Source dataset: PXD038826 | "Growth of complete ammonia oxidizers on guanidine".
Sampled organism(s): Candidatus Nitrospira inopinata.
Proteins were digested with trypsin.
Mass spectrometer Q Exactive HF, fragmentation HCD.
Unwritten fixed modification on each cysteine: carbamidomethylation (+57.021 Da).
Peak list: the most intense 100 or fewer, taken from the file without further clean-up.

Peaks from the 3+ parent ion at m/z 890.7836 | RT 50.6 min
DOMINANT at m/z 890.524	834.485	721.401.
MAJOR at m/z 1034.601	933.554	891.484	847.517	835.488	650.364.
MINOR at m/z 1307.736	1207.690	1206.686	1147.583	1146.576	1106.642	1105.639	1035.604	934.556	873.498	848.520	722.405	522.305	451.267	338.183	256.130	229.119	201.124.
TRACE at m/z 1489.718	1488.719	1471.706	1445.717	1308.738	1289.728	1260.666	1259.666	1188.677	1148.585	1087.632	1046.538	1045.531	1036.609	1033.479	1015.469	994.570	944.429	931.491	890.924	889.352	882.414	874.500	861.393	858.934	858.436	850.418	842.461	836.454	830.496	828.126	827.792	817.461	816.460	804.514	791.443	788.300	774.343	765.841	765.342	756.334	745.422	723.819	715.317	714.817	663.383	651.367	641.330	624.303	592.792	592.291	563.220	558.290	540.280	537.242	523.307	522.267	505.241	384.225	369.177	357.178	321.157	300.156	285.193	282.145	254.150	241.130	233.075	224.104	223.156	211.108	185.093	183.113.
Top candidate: EVASK(+43.01)TSDTAGDGTTTATVLAQAIYR
Est. probability: 0.90
Modifications: carbamylation on K5
Formula: C111H184N32O44
Theoretical neutral mass: 2669.3144 Da
Share of listed intensity explained: 56%
Bond coverage: 16 of 25
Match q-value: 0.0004
Protein: Chaperonin GroEL (groEL, A0A0S4KTZ1)
Assignments: a2 201.12, b2-18 211.11, b2 229.12, b3-18 282.15, b3 300.16, y2-17 321.16, y2 338.18, b4-18 369.18, int(LAQA) 384.23, y3 451.27, y4 522.31, y4+i 523.31, b11-17(2+) 537.24, b5-18 540.28, b5 558.29, b6-18 641.33, y5 650.36, y5+i 651.37, y6 721.40, y6+i 722.41, b15-18(2+) 723.82, b16-18(2+) 774.34, y7 834.49, y7+i 835.49, b8 861.39, y8 933.55, y8+i 934.56, b9-18 944.43, b10-18 1015.47, b10 1033.48, y9 1034.60, y9+i 1035.60, y9+2i 1036.61, y10-18 1087.63, y10 1105.64, y10+i 1106.64, y11-18 1188.68, y11 1206.69, y11+i 1207.69, y12-18 1289.73, y12 1307.74, y12+i 1308.74